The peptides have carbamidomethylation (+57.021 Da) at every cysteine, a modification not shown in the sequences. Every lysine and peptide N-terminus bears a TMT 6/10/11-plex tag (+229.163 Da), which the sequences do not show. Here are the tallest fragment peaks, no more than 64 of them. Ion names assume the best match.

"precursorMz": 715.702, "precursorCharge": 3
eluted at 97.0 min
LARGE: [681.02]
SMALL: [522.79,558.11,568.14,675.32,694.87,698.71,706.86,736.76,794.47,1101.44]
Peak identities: 522.79: b6++ | 794.47: b11++
Sequence: NNRWEDILSDDVNVAR
Confidence: toss-up, 60%

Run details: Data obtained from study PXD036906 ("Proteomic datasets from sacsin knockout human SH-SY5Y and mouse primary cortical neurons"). The analysed material came from Mus musculus. The digestion used trypsin. Fragmentation by CID. Fragment m/z values are accurate only to about 0.5.